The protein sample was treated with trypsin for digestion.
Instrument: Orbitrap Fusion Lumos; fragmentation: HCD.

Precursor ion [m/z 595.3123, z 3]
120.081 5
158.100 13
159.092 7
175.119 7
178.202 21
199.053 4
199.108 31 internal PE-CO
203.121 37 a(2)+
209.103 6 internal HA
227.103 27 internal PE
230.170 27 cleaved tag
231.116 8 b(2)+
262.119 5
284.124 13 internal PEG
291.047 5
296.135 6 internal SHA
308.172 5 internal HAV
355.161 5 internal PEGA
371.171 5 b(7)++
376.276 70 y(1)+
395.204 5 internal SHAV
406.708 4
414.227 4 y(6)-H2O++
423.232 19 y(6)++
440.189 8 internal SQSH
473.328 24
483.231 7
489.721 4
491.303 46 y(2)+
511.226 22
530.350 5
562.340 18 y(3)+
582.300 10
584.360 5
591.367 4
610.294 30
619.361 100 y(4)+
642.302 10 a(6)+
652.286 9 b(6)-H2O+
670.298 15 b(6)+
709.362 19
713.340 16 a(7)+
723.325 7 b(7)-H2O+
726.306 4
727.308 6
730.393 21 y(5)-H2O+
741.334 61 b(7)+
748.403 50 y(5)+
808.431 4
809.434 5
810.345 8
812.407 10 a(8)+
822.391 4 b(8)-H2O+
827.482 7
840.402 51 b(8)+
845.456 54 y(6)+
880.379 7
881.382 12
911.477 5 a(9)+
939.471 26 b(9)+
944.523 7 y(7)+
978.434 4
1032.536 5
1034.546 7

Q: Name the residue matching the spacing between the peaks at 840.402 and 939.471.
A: The gap amounts to 99.069; the matching residue is valine (V) at residue mass 99.068.

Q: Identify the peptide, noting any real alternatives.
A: MVSQSHAVVPEGADK[TMT6plex]
Probability correct: 0.99

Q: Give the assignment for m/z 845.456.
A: mz=845.456; ion=y(6)+; description=the last 6 residues (PEGADK), charge 1+

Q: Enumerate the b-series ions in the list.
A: b2, b6, b7, b8 and b9.